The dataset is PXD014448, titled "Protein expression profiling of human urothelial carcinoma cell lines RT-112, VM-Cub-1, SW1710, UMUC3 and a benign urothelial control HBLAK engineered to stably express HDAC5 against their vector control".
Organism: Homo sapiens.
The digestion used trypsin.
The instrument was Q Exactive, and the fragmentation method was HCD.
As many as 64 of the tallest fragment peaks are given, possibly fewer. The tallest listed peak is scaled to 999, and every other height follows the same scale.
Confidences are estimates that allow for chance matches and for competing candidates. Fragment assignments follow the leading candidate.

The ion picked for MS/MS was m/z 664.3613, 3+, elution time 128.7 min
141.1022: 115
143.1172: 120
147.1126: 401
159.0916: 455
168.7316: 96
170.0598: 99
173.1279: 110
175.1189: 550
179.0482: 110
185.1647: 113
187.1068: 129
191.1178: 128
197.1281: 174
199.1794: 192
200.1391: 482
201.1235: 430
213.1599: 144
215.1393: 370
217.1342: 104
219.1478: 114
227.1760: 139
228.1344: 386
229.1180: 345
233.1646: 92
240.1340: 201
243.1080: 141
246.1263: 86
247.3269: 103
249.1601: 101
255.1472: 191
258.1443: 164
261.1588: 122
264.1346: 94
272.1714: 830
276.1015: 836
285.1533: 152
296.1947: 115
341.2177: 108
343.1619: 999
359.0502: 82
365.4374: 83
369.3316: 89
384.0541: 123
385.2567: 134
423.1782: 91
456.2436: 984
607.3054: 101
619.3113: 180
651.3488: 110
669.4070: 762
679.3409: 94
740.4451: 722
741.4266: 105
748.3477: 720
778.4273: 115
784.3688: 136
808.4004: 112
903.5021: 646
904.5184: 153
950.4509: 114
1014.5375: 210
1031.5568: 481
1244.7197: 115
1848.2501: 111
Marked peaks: 175.12 -> y1, 272.17 -> y2, 385.26 -> y3, 669.41 -> y6, 740.45 -> y7, 903.50 -> y8, 1031.56 -> y9, 228.13 -> b2, 343.16 -> b3, 456.24 -> b4, 619.31 -> b5, 748.35 -> b6, 255.15 -> y2-NH3, 1014.54 -> y9-NH3, 200.14 -> a2, 185.16 -> internal LV-CO, 199.18 -> internal II-CO, 201.12 -> internal DL-CO, 213.16 -> internal LV, 227.18 -> internal II, 229.12 -> internal DL, 243.11 -> internal AGN, 285.15 -> internal GNI, 341.22 -> internal LVQ
Peptide: [Carbamidomethyl]-VADLYELVQYAGNIIPR
Certainty: 0.75
Observed mass: 1990.062 Da